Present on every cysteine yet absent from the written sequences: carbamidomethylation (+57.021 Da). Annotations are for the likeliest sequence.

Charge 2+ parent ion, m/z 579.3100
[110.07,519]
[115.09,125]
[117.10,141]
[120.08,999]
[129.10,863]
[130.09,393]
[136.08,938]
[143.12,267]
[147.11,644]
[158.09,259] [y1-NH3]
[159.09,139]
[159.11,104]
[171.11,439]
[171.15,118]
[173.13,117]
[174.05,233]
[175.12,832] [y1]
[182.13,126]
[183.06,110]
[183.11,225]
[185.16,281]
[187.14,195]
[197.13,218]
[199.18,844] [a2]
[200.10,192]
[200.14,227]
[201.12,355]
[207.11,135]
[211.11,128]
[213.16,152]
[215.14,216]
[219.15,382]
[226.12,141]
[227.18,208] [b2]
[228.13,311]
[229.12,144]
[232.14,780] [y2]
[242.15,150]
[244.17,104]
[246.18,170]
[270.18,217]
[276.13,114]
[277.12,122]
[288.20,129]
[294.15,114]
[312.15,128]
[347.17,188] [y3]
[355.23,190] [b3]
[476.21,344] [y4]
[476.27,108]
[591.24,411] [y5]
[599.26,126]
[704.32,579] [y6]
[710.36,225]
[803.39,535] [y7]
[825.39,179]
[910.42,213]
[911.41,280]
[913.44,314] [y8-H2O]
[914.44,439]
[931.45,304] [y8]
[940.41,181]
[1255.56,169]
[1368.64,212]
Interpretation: LIQVIDEN(+0.98)GR (0.99)
Modified residues: deamidation on N8
Chemical formula: C49H84N14O18
Precursor mass error: -2.9 ppm
Bond coverage: 8 of 9
Observed mass: 1156.605 Da

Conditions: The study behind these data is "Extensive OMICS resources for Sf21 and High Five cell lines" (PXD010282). Organisms in this study: Spodoptera frugiperda and Trichoplusia ni. Recorded for this sample: strain: Sf21; material: cells; extract: tryptic peptides, high pH reversed-phase prefractionated; method: MaxQuant Andromeda peak list, HCD FTMS. The digestion used trypsin. Note that fragments of known charge are reported as if singly charged.